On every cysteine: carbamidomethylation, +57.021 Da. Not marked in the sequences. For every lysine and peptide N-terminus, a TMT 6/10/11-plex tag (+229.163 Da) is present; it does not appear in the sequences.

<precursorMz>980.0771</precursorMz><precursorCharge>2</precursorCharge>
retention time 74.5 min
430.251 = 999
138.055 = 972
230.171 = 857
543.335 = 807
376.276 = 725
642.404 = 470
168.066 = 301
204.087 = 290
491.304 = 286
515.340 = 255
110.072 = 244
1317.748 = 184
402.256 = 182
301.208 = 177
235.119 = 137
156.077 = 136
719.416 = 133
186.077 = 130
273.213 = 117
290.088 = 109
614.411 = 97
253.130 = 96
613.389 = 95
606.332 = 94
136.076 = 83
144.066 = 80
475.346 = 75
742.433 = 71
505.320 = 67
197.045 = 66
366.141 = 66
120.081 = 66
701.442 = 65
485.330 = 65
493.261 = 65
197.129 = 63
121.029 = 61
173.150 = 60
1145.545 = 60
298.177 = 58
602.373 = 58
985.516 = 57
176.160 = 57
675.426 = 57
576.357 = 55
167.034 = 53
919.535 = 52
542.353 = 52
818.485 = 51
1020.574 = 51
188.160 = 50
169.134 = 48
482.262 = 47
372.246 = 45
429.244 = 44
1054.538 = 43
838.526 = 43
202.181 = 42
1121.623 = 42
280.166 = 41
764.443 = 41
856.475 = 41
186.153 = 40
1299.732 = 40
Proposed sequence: AEIVPVTTTVLDDK
Conf.: high
Mass error: +2.8 ppm; Explained intensity: 58%; Bond coverage: 12 of 13; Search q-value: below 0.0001; Species: Mus musculus; Order not shown by the fragments: P5-V6
Identified fragments: 169.134 = internal-VP-CO; 197.129 = internal-VP; 230.171 = tag ion; 273.213 = a1; 280.166 = internal-PVT-H2O; 298.177 = internal-PVT; 301.208 = b1; 376.276 = y1; 402.256 = a2; 430.251 = b2; 491.304 = y2; 515.340 = a3; 543.335 = b3; 606.332 = y3; 614.411 = a4; 642.404 = b4; 719.416 = y4; 818.485 = y5; 838.526 = b6; 919.535 = y6; 1020.574 = y7; 1121.623 = y8; 1299.732 = y10-H2O; 1317.748 = y10

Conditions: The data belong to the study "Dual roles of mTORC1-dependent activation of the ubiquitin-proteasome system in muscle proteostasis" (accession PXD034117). The sample material stems from Mus musculus. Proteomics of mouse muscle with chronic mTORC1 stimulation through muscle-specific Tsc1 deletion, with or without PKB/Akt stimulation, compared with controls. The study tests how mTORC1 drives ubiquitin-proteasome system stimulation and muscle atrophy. Sample details: material: skeletal muscle. For digestion, trypsin was used. Instrument: Q Exactive HF.